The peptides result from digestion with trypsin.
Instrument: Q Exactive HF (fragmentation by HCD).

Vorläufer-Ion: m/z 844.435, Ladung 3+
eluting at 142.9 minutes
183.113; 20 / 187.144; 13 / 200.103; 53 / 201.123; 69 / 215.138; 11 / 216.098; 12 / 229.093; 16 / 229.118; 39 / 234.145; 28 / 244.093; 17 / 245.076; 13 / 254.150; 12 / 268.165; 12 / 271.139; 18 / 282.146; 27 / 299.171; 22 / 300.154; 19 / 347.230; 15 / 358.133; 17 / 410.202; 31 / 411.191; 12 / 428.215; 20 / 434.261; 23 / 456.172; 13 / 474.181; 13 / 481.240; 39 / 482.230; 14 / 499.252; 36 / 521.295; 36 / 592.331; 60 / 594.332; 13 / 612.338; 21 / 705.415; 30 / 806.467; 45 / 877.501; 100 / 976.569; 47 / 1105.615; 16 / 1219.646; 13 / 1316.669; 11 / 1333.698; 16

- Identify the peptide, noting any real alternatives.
  EVAQAIDEQTLNNEVATIASSLSK - firm

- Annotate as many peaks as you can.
  y2 +SK at 234.145; y3 +L at 347.230; y4 +S at 434.261; y5 +S at 521.295; y6 +A at 592.331; y7 +I at 705.415; y8 +T at 806.467; y9 +A at 877.501; y10 +V at 976.569; y11 +E at 1105.615; y12 +N at 1219.646; y13 +N at 1333.698; b2 +EV at 229.118; b3 +A at 300.154; b4 +Q at 428.215; b5 +A at 499.252; b6 +I at 612.338; y13-NH3 at 1316.669; b3-H2O at 282.146; b4-H2O at 410.202; b4-NH3 at 411.191; b5-H2O at 481.240; b5-NH3 at 482.230; b6-H2O at 594.332; a2 at 201.123; int TL-CO at 187.144; int AQ at 200.103; int TL at 215.138; int NE-CO at 216.098; int NN at 229.093; int NE at 244.093; int DE at 245.076; int AQA at 271.139; int VAQ at 299.171; int DEQT at 474.181